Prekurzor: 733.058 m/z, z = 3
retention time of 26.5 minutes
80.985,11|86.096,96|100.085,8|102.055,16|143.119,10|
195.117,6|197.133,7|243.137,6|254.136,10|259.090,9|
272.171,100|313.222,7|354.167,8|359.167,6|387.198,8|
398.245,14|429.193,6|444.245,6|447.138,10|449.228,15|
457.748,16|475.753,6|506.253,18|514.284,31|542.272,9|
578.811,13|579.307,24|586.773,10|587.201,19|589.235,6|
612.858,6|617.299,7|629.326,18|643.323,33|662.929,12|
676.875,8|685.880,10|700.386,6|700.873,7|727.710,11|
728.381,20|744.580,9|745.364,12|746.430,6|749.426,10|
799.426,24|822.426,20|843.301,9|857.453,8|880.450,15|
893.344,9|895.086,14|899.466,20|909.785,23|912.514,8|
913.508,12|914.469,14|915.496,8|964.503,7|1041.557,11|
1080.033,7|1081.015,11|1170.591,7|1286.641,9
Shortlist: {"RPFTQNLGLEELGIELDPR": "confident"}
Calculated mass: 2196.1539 Da
Matched intensity: 49%
Bonds covered: 10 of 18
Organism: Equus caballus
Observed mass: 2196.152 Da
Residues whose order the peaks leave open: R1-L7, E15-L16, P18-R19
Assigned peaks:
mz,ion
86.10,imm(L/I)
102.06,imm(E)
259.09,EE internal
272.17,y2
387.20,y3
429.19,GLEE internal
449.23,b8-NH3(2+)
457.75,b8(2+)
514.28,b9(2+)
578.81,b10(2+)
629.33,y5
643.32,b11(2+)
728.38,b13(2+)
799.43,y7
857.45,b7
912.51,y8
914.47,b8
1041.56,y9
1170.59,y10

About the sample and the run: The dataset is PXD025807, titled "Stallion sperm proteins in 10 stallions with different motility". Species sampled: Equus caballus. Sample details: material: spermatozoa; method: reversed-phase UHPLC, positive ESI, Q-TOF, auto MS/MS, label-free. Cleavage enzyme: trypsin. The experiment used CID for fragmentation.